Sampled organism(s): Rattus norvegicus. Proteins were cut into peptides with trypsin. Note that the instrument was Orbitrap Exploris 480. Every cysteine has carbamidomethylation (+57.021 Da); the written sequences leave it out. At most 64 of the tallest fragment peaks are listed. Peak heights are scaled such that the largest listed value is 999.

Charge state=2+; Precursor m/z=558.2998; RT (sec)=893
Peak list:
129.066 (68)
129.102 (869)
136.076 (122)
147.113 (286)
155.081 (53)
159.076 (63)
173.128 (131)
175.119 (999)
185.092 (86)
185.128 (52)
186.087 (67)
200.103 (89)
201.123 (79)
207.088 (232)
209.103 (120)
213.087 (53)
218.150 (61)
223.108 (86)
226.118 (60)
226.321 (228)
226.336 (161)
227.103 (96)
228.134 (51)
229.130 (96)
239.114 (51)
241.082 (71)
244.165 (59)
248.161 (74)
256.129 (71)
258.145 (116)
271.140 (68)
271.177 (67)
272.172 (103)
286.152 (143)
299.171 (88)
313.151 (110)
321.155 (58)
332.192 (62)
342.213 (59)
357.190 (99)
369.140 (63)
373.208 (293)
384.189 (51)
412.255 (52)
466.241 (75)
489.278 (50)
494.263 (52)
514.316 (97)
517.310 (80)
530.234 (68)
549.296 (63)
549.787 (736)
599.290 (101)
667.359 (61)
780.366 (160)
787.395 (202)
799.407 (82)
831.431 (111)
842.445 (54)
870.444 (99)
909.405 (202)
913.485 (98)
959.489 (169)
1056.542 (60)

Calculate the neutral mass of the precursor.
Neutral mass: 1114.585 Da; formula: (m/z − 1.00728) × 2.

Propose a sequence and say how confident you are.
RQGQELSAAR (very strong)

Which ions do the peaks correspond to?
y1 (175.119) | y2-NH3 (229.130) | y5 (517.310) | p-H2O^2 (549.296) | p-NH3^2 (549.787) | b5 (599.290) | b7 (799.407) | y8 (831.431) | a8 (842.445) | b8 (870.444) | y9 (959.489)

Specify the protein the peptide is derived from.
UBX domain-containing protein 1 (Ubxn1, Q499N6), residues 126 to 135.

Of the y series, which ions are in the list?
y1, y5, y8 and y9.

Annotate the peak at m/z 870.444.
The peak at m/z 870.444 belongs to b8, i.e. the first 8 residues (RQGQELSA), charge 1+.

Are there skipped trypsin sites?
After R1; 1 in total.